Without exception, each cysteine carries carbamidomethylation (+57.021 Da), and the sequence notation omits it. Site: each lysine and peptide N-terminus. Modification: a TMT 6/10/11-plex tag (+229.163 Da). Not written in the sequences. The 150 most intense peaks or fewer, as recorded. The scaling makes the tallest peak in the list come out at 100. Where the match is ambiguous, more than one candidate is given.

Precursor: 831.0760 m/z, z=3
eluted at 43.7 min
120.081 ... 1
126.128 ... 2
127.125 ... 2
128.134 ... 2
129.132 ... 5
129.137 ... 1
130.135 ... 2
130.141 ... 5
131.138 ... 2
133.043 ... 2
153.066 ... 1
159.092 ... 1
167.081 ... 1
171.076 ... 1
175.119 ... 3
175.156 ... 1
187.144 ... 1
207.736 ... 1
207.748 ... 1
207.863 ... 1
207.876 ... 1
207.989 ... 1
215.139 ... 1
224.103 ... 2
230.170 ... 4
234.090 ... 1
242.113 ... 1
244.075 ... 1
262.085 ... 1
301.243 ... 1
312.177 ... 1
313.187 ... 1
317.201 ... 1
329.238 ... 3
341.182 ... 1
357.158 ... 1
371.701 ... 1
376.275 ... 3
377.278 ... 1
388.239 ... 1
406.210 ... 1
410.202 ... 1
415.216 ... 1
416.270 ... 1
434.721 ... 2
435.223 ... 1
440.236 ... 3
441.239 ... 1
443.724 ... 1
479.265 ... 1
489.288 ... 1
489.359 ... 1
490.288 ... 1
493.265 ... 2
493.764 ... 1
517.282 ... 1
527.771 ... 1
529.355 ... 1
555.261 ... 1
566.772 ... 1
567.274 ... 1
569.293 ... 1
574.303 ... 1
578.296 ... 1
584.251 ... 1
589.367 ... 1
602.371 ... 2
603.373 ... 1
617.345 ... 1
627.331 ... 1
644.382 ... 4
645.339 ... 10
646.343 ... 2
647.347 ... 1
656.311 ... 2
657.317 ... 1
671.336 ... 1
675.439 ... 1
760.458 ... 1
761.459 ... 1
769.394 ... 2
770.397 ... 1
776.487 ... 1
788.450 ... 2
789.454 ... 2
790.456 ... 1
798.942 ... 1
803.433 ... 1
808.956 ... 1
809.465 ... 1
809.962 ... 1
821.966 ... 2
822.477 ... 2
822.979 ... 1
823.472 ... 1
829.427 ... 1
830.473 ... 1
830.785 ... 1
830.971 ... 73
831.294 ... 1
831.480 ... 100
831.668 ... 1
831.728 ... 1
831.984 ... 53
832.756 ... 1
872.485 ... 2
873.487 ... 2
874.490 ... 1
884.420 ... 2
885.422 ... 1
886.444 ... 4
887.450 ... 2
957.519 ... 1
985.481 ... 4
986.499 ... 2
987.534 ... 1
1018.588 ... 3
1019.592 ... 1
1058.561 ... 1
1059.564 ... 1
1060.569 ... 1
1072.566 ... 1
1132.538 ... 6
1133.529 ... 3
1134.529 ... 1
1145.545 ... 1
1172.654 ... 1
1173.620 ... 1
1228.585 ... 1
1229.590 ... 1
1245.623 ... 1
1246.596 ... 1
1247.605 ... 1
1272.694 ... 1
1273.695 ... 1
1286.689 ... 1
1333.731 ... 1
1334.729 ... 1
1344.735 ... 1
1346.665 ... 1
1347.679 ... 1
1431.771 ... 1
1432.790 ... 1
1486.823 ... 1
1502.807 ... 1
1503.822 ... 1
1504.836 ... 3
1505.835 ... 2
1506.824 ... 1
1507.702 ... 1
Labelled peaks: y(1) 175.119 | y(2) 312.177 | y(3) 440.236 | y(4) 555.261 | y(5) 656.311 | y(6) 769.394 | y(7) 884.420 | y(9) 1132.538 | y(9) 2+ 566.772 | y(10) 1245.623 | y(11) 1346.665 | b(1) 317.201 | b(2) 388.239 | b(3) 517.282 | b(4) 574.303 | b(5) 645.339 | b(7) 829.427 | b(8) 886.444 | b(10) 1145.545 | b(11) 1246.596 | b(5)-H2O 627.331 | b(11)-H2O 1228.585 | a(3) 489.288 | a(5) 617.345 | internal PSG-H2O 224.103 | internal PSG 242.113 | internal PSGV 341.182 | imm(F) 120.081 | imm(C(cam)) 133.043 | tag ion 230.170 | reporter 126.128 | reporter 127.125 | reporter 128.134 | reporter 129.132 | reporter 129.137 | reporter 130.135 | reporter 130.141 | reporter 131.138 | y(3) M+1 441.239 | a(3) M+1 490.288 | y(9) 2+ M+1 567.274 | b(5) M+1 646.343 | b(5) M+2 647.347 | y(5) M+1 657.317 | y(6) M+1 770.397 | y(7) M+1 885.422 | b(8) M+1 887.450 | b(11)-H2O M+1 1229.590 | b(11) M+1 1247.605 | y(11) M+1 1347.679
Putative peptide: SAEGAPSGVCTIFTDITDQHR
Posterior probability: 0.99
Close rivals: none in contention
Calculated monoisotopic mass: 2490.2012 Da; Share of listed intensity explained: 21%; Bond coverage: 17 of 20; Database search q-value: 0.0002; Observed mass: 2490.206 Da
Probable second peptide in the scan: SATLWPGETVTLR/2 at m/z 830.47, with y(5) 589.367 | b(4) 602.371 | b(5) 788.450 | y(8) 872.485 | y(9) 1058.561 | y(11) 1272.694

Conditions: The biological source of the sample is Oceanidesulfovibrio marinus. Sample conditions: run type: fraction series; strain: CS1; material: cells. The digesting enzyme was trypsin. The spectra come from Q Exactive Plus, and fragmentation was by HCD.